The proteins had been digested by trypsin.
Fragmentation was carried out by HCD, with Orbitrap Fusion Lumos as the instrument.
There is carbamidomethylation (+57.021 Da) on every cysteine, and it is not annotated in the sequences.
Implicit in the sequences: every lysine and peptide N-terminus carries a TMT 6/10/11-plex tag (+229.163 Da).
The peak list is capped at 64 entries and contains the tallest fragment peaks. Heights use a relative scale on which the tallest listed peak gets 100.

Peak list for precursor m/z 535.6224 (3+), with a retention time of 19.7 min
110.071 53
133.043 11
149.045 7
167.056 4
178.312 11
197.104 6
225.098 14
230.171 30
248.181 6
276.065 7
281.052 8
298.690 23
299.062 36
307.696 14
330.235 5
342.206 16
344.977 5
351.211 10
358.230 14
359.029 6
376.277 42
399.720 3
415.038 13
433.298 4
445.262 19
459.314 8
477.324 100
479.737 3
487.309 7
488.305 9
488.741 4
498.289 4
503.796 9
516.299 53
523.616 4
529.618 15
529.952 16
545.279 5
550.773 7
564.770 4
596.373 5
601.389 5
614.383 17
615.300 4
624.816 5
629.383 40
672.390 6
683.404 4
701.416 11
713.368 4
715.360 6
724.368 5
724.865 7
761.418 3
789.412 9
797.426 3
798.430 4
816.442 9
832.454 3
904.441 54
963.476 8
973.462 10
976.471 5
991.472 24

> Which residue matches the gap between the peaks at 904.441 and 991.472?
Between the peaks lies a gap of 87.031, matching serine (S), for which the residue mass is 87.032.

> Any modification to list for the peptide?
None.

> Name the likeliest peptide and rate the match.
QSALCDSHTK
Posterior probability: 0.99
Runners-up: n/a

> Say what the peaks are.
477.324 (y2) | 904.441 (b6) | 516.299 (b3) | 110.071 (imm. H) | 376.277 (y1) | 629.383 (b4) | 230.171 (whole tag) | 991.472 (b7) | 298.690 (y3-H2O(2+)) | 445.262 (b2) | 614.383 (y3) | 529.952 (parent-H2O(3+)+i) | 342.206 (y4-H2O(2+)) | 529.618 (parent-H2O(3+)) | 307.696 (y3(2+)) | 358.230 (b1) | 225.098 (internal SH) | 701.416 (y4) | 133.043 (imm. C(cam)) | 351.211 (y4(2+)) | 973.462 (b7-H2O) | 789.412 (b5) | 488.305 (a3) | 816.442 (y5) | 963.476 (a7) | 459.314 (y2-H2O) | 276.065 (internal CD) | 197.104 (internal SH-CO) | 596.373 (y3-H2O) | 601.389 (a4) | 330.235 (a1) | 976.471 (y6) | 545.279 (y7(2+)) | 498.289 (b3-H2O) | 683.404 (y4-H2O) | 798.430 (y5-H2O) | 488.741 (y6(2+)) | 564.770 (b8(2+)) | 479.737 (y6-H2O(2+)) | 399.720 (y5-H2O(2+)) | 761.418 (a5)

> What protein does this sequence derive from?
Serine/threonine protein phosphatase 2A 55 kDa regulatory subunit B beta isoform (PP2AB2, Q39247), residues 303 to 312 (shared; other genes: 2).

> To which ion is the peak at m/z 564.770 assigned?
m/z 564.770 corresponds to b8(2+), i.e. the first 8 residues (QSALCDSH), charge 2+.